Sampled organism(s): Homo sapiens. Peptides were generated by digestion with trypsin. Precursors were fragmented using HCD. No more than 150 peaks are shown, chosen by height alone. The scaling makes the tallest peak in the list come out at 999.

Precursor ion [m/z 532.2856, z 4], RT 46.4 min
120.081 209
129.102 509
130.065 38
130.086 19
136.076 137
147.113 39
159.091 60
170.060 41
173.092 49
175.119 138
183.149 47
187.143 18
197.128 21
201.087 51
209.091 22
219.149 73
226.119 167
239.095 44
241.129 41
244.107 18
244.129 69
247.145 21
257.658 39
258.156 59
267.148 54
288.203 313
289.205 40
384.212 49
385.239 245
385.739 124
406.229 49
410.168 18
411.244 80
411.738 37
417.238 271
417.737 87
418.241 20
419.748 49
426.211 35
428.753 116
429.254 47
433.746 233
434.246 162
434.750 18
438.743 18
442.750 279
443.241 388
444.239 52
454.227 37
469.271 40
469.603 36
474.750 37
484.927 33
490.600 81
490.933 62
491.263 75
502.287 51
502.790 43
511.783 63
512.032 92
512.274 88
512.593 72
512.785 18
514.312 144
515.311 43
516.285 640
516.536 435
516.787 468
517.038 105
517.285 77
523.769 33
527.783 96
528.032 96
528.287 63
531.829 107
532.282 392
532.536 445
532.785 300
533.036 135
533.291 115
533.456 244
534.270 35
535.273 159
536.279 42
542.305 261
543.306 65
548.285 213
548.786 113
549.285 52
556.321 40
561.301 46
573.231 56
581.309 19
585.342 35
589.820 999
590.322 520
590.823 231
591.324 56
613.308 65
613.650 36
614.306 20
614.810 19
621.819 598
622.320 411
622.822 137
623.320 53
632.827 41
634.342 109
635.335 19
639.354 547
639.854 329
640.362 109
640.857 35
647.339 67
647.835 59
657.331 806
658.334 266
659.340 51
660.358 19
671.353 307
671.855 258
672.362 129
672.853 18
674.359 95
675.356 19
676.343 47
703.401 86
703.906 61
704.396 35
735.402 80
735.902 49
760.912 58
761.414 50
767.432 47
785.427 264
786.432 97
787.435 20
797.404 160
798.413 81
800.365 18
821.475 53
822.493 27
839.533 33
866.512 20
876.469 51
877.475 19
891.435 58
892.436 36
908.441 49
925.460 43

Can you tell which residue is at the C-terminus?
Arginine (R).

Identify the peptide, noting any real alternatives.
TRANVDKVFFDLM(ox)REIR (very high, 98%)

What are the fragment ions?
120.081: imm F, 175.119: y1, 219.149: VF-28 internal, 241.129: b2-17, 244.129: DK internal, 247.145: VF internal, 258.156: b2, 288.203: y2, 289.205: y2 isotope, 384.212: b7-18^2, 410.168: FFD internal, 426.211: b4-17, 433.746: b8-18^2, 434.246: b8-18^2 isotope, 434.750: b8-18^2 2nd isotope, 442.750: b8^2, 443.241: b4, 474.750: y7^2, 490.600: y11^3, 490.933: y11^3 isotope, 491.263: y11^3 2nd isotope, 514.312: a5, 515.311: a5 isotope, 516.285: b9^2, 516.787: b9^2 isotope, 517.285: b9^2 2nd isotope, 527.783: prec-18^4, 528.032: prec-17^4, 528.287: prec-17^4 isotope, 532.282: prec^4, 532.536: prec^4 isotope, 532.785: prec^4 2nd isotope, 533.036: prec^4 3rd isotope, 542.305: b5, 543.306: b5 isotope, 548.285: y8^2, 548.786: y8^2 isotope, 549.285: y8^2 2nd isotope, 556.321: y4-17, 581.309: b10-17^2, 589.820: b10^2, 590.322: b10^2 isotope, 590.823: b10^2 2nd isotope, 591.324: b10^2 3rd isotope, 613.308: y9-17^2, 613.650: b15^3, 621.819: y9^2, 622.320: y9^2 isotope, 622.822: y9^2 2nd isotope, 623.320: y9^2 3rd isotope, 639.354: y10-64^2, 639.854: y10-64^2 isotope, 640.362: y10-64^2 2nd isotope, 647.339: b11^2, 647.835: b11^2 isotope, 657.331: b6, 658.334: b6 isotope, 659.340: b6 2nd isotope, 671.353: y10^2, 671.855: y10^2 isotope, 672.362: y10^2 2nd isotope, 703.401: y11-64^2, 703.906: y11-64^2 isotope, 735.402: y11^2, 735.902: y11^2 isotope, 785.427: b7, 786.432: b7 isotope, 787.435: b7 2nd isotope

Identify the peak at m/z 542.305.
m/z 542.305 is assigned as b5, that is, the first 5 residues (TRANV), charge 1+.

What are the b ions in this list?
b2, b4, b5, b6, b7, b8, b9, b10, b11 and b15.

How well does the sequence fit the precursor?
We calculate m/z 532.2848, so the error is +1.4 ppm.

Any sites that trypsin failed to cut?
Yes; the enzyme missed 3, after R2, K7 and R14.